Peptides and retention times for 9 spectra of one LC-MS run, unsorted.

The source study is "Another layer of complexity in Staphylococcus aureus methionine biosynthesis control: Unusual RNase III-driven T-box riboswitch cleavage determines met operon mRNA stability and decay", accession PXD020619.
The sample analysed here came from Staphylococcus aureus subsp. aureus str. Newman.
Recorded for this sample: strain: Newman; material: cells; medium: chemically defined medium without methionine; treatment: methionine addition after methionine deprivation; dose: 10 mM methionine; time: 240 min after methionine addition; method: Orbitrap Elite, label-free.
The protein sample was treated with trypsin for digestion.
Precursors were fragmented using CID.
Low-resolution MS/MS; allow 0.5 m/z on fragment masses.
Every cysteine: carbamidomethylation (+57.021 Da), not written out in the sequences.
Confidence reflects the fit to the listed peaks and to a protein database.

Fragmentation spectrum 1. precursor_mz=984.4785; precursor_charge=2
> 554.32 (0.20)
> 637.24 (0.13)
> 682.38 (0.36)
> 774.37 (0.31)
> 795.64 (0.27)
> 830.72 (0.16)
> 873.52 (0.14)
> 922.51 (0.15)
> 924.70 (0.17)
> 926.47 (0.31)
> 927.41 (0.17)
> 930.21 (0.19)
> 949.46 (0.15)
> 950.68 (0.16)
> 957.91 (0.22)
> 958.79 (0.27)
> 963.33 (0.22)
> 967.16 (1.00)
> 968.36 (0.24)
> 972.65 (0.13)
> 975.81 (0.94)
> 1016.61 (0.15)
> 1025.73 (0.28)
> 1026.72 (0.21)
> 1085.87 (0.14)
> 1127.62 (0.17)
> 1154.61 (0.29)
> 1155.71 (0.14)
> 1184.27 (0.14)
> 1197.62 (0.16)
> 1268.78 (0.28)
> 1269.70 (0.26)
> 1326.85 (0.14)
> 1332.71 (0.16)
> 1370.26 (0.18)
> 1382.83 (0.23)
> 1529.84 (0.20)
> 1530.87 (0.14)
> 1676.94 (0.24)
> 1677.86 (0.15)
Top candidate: QYFFNNETELGAFFIK 99%
Assigned peaks: 554.32 -> y4, 682.38 -> y6 or b5-H2O, 795.64 -> y7, 924.70 -> y8, 926.47 -> b7-NH3, 927.41 -> b7-NH3 isotope, 975.81 -> precursor-H2O 2+, 1025.73 -> y9, 1026.72 -> y9 isotope, 1154.61 -> y10, 1155.71 -> y10 isotope, 1268.78 -> y11, 1382.83 -> y12, 1529.84 -> y13, 1530.87 -> y13 isotope, 1676.94 -> y14, 1677.86 -> y14 isotope
Recorded at 132.2 min

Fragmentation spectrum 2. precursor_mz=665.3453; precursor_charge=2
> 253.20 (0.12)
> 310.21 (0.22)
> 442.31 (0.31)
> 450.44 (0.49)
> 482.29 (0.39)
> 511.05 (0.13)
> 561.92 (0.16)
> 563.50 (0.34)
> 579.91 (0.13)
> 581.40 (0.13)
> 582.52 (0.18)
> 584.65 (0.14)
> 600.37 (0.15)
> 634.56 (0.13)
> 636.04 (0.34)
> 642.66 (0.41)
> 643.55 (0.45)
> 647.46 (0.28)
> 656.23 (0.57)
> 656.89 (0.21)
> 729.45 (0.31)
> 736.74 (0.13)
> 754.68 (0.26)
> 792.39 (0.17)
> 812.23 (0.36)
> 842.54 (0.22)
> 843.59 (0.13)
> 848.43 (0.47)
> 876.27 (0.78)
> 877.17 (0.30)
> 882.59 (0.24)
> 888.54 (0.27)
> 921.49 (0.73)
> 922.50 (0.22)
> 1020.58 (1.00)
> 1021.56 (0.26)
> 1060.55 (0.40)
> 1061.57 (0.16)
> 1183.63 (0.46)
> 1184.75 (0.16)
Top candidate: IRPDYFEVYK 99%
Assigned peaks: 253.20 -> b2-NH3, 310.21 -> y2, 482.29 -> b4, 511.05 -> b8 2+, 656.23 -> precursor-H2O 2+, 792.39 -> b6, 848.43 -> y6, 921.49 -> b7, 922.50 -> b7 isotope, 1020.58 -> b8, 1021.56 -> b8 isotope, 1060.55 -> y8, 1061.57 -> y8 isotope, 1183.63 -> b9, 1184.75 -> b9 isotope
Recorded at 63.9 min

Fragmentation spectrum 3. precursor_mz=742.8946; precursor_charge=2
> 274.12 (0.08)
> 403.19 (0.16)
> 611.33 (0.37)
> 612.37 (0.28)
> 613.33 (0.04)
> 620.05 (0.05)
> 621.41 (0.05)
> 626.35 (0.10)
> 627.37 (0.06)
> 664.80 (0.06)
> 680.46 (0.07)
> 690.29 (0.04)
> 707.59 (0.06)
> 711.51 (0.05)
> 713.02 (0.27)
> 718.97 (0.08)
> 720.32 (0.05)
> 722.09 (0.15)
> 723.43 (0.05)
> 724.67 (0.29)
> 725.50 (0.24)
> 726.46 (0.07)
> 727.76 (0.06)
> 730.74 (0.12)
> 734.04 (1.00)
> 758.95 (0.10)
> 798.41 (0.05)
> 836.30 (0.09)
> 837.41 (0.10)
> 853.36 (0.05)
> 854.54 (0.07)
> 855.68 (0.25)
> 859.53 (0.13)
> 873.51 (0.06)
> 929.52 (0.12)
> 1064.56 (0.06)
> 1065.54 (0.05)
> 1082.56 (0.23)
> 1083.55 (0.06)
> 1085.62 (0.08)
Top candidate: SRRPEDIIDEVR 99%
Assigned peaks: 274.12 -> y2, 403.19 -> y3, 621.41 -> y10 2+, 626.35 -> b5, 723.43 -> b6-H2O, 734.04 -> precursor-H2O 2+, 836.30 -> b7-H2O, 837.41 -> b7-NH3, 854.54 -> b7, 859.53 -> y7, 1064.56 -> b9-H2O, 1082.56 -> b9, 1083.55 -> b9 isotope, 1085.62 -> y9
Recorded at 50.4 min

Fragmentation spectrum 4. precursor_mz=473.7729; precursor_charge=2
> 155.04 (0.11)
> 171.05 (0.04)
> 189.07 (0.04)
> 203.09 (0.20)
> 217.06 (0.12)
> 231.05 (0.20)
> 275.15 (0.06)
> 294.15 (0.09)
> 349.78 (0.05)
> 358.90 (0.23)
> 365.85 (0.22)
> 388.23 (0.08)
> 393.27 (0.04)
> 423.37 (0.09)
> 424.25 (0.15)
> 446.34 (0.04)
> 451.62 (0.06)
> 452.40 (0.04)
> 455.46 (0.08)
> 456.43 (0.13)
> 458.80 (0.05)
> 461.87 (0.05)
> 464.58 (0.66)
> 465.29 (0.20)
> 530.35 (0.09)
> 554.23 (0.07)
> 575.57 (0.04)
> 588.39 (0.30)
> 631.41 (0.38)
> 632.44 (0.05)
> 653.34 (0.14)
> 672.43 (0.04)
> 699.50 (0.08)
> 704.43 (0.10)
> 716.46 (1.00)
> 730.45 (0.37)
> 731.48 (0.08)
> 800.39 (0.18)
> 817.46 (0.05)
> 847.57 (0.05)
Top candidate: VMQSLIQK 99%
Assigned peaks: 203.09 -> a2, 231.05 -> b2, 275.15 -> y2, 349.78 -> y6-H2O 2+, 358.90 -> y6 2+, 388.23 -> y3, 424.25 -> y7 2+, 464.58 -> precursor-H2O 2+, 588.39 -> y5, 672.43 -> b6, 699.50 -> y6-NH3, 716.46 -> y6, 800.39 -> b7, 847.57 -> y7
Recorded at 34.8 min

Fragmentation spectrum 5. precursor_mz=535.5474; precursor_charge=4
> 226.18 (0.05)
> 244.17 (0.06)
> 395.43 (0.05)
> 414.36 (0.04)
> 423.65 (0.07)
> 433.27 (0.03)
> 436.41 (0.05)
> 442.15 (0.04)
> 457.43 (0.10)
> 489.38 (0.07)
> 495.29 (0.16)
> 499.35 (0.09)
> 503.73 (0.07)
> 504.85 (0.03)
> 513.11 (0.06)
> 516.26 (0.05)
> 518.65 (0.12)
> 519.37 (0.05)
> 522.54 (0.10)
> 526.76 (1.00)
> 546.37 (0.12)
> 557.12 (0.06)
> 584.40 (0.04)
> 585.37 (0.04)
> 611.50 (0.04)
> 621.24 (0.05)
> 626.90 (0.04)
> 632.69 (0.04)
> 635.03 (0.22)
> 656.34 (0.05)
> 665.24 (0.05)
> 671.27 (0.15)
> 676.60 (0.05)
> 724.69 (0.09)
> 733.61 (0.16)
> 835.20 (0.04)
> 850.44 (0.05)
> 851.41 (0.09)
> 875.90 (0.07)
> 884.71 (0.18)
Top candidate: RIYIKDENVHTNANVKPK 99%
Assigned peaks: 226.18 -> y2-H2O, 244.17 -> y2, 395.43 -> b6 2+, 433.27 -> b3, 436.41 -> y8 2+, 457.43 -> b11 3+, 495.29 -> b12 3+, 546.37 -> b4, 585.37 -> y5, 611.50 -> y11 2+, 635.03 -> b10 2+, 724.69 -> y13-H2O 2+ or y13-NH3 2+, 733.61 -> y13 2+ or b12-H2O 2+, 835.20 -> b14 2+, 884.71 -> b15 2+
Recorded at 16.2 min

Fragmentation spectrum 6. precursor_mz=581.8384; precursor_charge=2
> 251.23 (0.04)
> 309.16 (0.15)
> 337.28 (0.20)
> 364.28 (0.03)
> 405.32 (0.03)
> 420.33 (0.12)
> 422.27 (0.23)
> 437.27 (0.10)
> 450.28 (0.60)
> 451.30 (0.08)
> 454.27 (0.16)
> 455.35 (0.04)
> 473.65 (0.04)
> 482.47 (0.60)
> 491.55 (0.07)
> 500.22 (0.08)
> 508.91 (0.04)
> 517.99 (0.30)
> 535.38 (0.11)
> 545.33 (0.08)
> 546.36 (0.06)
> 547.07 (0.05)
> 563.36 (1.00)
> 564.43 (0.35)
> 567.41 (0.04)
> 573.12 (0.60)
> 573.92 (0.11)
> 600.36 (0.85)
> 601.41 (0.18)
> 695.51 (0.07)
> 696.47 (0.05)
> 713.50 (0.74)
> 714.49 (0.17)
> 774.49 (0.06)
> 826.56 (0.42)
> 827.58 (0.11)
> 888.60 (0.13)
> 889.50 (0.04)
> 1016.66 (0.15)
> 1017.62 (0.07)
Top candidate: AGAHIIPNNKK 99%
Assigned peaks: 309.16 -> a4, 337.28 -> b4, 422.27 -> a5, 450.28 -> b5, 451.30 -> b5 isotope, 482.47 -> y8 2+, 517.99 -> y9 2+, 535.38 -> a6, 545.33 -> b6-H2O, 563.36 -> b6, 564.43 -> b6 isotope, 573.12 -> precursor-H2O 2+, 600.36 -> y5, 601.41 -> y5 isotope, 695.51 -> y6-H2O, 713.50 -> y6, 714.49 -> y6 isotope, 774.49 -> b8, 826.56 -> y7, 827.58 -> y7 isotope, 888.60 -> b9, 889.50 -> b9 isotope, 1016.66 -> b10
Recorded at 9.8 min

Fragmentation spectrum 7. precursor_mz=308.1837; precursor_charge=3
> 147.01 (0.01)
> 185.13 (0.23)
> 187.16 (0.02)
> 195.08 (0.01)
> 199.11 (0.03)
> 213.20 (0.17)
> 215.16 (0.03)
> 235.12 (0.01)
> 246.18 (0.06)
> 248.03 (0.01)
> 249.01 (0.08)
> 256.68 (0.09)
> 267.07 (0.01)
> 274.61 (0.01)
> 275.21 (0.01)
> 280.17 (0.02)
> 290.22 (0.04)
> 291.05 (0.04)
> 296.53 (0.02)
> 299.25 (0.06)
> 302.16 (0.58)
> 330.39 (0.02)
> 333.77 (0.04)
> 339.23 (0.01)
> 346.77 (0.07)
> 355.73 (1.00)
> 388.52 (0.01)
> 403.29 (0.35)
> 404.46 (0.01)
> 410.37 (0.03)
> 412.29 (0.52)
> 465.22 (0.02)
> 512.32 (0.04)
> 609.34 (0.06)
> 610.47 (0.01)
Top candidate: VLTPHEVK 99%
Assigned peaks: 185.13 -> a2, 213.20 -> b2, 246.18 -> y2, 256.68 -> y4 2+, 302.16 -> precursor-H2O 3+, 346.77 -> y6-H2O 2+, 355.73 -> y6 2+, 403.29 -> y7-H2O 2+, 412.29 -> y7 2+, 512.32 -> y4, 609.34 -> y5, 610.47 -> y5 isotope
Recorded at 14.4 min

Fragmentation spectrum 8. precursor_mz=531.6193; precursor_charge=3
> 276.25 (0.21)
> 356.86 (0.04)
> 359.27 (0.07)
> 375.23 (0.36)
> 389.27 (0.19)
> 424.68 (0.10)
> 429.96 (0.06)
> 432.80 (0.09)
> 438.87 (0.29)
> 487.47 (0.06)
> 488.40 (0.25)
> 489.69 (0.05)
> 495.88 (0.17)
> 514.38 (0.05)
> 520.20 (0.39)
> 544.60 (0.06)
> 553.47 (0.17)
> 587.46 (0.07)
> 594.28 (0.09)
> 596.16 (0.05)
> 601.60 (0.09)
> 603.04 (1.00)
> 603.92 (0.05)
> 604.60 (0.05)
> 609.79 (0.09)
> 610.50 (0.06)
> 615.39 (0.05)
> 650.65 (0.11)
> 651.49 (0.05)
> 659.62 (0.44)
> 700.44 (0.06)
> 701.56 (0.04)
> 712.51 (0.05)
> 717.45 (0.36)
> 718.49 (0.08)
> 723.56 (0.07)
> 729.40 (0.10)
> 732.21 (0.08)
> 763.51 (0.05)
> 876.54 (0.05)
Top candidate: FKIPENFNDLSLR 99%
Assigned peaks: 276.25 -> b2, 359.27 -> y6 2+, 375.23 -> y3, 389.27 -> b3, 432.80 -> y7 2+, 438.87 -> b7 2+, 488.40 -> y4, 489.69 -> y8 2+, 495.88 -> b8 2+, 553.47 -> b9 2+, 594.28 -> y10-NH3 2+ or y10-H2O 2+, 603.04 -> y10 2+, 609.79 -> b10 2+, 615.39 -> b5, 659.62 -> y11 2+, 717.45 -> y6, 718.49 -> y6 isotope, 723.56 -> y12 2+, 729.40 -> b6, 876.54 -> b7
Recorded at 99.6 min

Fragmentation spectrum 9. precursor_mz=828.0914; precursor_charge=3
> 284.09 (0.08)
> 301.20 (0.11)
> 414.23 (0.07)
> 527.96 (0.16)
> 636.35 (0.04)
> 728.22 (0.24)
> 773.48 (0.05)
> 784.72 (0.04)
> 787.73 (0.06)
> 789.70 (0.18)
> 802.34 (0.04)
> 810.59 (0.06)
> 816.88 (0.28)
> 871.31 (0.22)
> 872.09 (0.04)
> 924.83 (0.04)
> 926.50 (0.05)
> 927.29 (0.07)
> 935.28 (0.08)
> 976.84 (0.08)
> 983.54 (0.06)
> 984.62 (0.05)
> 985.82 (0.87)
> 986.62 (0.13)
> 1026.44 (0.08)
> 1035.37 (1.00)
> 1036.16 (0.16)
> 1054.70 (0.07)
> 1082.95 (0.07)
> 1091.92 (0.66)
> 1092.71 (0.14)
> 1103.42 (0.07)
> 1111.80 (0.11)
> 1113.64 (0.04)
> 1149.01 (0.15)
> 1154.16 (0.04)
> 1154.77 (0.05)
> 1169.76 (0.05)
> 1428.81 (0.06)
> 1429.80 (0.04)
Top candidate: WNIVTQYGTHIDAPIHFVENK 99%
Assigned peaks: 284.09 -> b2-NH3, 301.20 -> b2, 414.23 -> b3, 527.96 -> y9 2+, 636.35 -> y5, 728.22 -> y19 3+, 773.48 -> y6, 789.70 -> y14 2+, 871.31 -> y15 2+, 935.28 -> y16 2+, 983.54 -> y8, 985.82 -> y17 2+, 1026.44 -> y18-H2O 2+ or y18-NH3 2+, 1035.37 -> y18 2+, 1054.70 -> y9, 1091.92 -> y19 2+, 1111.80 -> b19 2+, 1149.01 -> y20 2+, 1169.76 -> y10, 1428.81 -> b12, 1429.80 -> b12 isotope
Recorded at 101.7 min